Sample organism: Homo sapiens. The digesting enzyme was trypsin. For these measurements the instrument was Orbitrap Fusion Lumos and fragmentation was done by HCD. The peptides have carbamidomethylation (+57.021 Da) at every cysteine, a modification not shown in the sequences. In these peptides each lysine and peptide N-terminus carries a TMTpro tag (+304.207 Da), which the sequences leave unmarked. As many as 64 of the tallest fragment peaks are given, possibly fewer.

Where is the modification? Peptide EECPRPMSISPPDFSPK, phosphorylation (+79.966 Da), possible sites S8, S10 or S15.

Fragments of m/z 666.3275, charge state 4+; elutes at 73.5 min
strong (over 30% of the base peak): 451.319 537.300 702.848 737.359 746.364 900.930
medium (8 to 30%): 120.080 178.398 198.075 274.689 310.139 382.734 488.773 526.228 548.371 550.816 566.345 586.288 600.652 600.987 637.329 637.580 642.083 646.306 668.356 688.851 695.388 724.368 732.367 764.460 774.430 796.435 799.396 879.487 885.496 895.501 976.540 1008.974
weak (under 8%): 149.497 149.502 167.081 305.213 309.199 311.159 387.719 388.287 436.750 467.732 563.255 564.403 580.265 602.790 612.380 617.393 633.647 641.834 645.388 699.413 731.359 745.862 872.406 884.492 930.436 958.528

The modification must be on S15, not on S10, to fit y7^2 at 586.288, b10^2 at 746.364 and b13^2 at 900.930. Looking at b9^2 at 702.848, b10^2 at 746.364 and b13^2 at 900.930, the match is with S15, not with S8. Assigned site S15: EECPRPMSISPPDFS[+79.9663]PK.

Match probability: 99%
Assignments:
ion	m/z
b10^2	746.364
y7-H3PO4^2	537.300
y1	451.319
b13^2	900.930
b10-H2O^2	737.359
b9^2	702.848
y2^2	274.689
b8^2	646.306
y2	548.371
y6-H3PO4	976.540
b15-H3PO4^2	1008.974
y4-H3PO4^2	382.734
F immonium	120.080
int PPD	310.139
y6-H3PO4^2	488.773
y4-H3PO4	764.460
y7^2	586.288
y5-H3PO4	879.487
prec-H3PO4^4 iso1	642.083
y3-H3PO4	617.393
y3-H3PO4^2	309.199
tag ion	305.213
prec-H3PO4^4	641.834
b7^2	602.790